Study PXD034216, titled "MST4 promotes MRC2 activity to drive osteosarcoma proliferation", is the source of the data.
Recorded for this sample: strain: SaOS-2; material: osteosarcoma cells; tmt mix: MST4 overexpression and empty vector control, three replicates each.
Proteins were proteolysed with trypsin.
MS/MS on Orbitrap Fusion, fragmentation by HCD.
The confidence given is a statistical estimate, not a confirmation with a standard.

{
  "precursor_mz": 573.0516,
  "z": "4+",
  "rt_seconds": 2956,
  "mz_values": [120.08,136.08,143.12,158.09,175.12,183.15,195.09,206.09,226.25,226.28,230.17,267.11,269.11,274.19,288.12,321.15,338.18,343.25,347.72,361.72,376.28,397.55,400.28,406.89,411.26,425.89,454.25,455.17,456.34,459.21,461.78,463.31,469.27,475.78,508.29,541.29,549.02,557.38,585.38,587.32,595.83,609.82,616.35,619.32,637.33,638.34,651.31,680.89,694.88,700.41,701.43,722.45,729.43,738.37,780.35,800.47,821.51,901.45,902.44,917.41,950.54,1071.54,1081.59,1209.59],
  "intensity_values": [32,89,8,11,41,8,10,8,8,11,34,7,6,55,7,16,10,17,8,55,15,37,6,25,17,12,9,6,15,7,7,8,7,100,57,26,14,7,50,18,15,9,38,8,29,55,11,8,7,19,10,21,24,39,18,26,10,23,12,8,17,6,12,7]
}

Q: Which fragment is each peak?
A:
y1	175.12
y2	338.18
y4	508.29
y5	637.33
y6	738.37
y7	901.45
y9	1071.54
b1	343.25
b2	456.34
b3	585.38
b4^2+	361.72
b5	821.51
b5^2+	411.26
b6	950.54
b6^2+	475.78
b7	1081.59
b7^2+	541.29
b8^2+	609.82
b8^3+	406.89
b9^2+	638.34
b9^3+	425.89
b10^2+	694.88
y1-NH3	158.09
y2-NH3	321.15
y5-H2O	619.32
a3	557.38
int. HG	195.09
int. EH	267.11
int. MH	269.11
int. TEG	288.12
int. EMHG	455.17
Y immonium	136.08
cleaved tag	230.17

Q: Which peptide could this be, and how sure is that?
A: (+229.16)-LLEHVEMHGLYTEGLYR
How sure: 0.99